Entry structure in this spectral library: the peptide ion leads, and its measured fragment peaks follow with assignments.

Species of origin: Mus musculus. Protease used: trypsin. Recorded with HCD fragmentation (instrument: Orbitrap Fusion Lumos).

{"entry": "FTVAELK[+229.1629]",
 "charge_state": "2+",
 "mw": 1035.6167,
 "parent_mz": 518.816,
 "mz_array": [120.081,143.118,171.113,173.092,173.128,176.107,178.203,201.087,201.123,221.129,230.170,231.113,249.123,272.161,273.213,279.134,300.156,301.207,330.181,376.276,386.297,405.258,414.292,489.360,497.329,515.339,542.350,558.381,568.366,586.376,600.392,618.402,629.418,657.413,689.439,714.434,730.466,740.450,758.461,788.508],
 "intensity_array": [37,8,10,5,13,27,7,7,6,32,25,58,20,4,5,62,4,16,20,68,5,4,18,72,6,34,4,8,10,63,12,65,9,59,100,8,8,7,11,32],
 "ion": ["Imm-F","int. VA-CO","int. VA","int. AE-CO","int. TV-CO","","","int. AE","int. TV","a2","intact tag","b2-H2O","b2","int. TVA","","","int. VAE","","b3-H2O","y1","","","","y2","","","","","","","y3-H2O","y3","","","y4","","","","","y5"]}
How sure: 99%